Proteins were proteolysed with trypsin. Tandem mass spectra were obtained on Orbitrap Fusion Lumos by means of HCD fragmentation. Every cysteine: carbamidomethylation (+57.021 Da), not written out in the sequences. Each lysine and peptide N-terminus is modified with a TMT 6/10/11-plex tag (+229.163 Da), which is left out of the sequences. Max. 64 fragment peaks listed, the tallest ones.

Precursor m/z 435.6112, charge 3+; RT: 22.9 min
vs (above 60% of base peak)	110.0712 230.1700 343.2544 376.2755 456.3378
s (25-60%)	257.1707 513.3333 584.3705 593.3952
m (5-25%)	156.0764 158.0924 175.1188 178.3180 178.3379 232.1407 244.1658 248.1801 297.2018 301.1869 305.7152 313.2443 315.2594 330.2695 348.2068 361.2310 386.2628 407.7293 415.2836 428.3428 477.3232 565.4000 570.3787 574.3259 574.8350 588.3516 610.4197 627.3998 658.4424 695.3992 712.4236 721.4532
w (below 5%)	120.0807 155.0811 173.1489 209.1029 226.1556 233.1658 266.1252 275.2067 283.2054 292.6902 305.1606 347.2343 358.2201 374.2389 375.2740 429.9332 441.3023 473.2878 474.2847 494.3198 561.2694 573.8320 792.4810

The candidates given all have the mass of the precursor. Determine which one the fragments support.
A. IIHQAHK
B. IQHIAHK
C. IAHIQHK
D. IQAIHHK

Which one? A, IIHQAHK. In terms of matched b and y ions, the counts are 12 for A, 9 for B, 5 for C and 5 for D.

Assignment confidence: high, 99%
Fragment assignments:
* 110.0712 = Imm-H
* 209.1029 = int. AH
* 230.1700 = cleaved tag
* 257.1707 = y2(2+)
* 266.1252 = int. HQ
* 292.6902 = y3(2+)
* 297.2018 = b3(2+)
* 315.2594 = a1
* 343.2544 = b1
* 348.2068 = y4-17(2+)
* 361.2310 = b4(2+)
* 376.2755 = y1
* 428.3428 = a2
* 429.9332 = precursor-17(3+)
* 456.3378 = b2
* 513.3333 = y2
* 565.4000 = a3
* 584.3705 = y3
* 593.3952 = b3
* 695.3992 = y4-17
* 712.4236 = y4
* 721.4532 = b4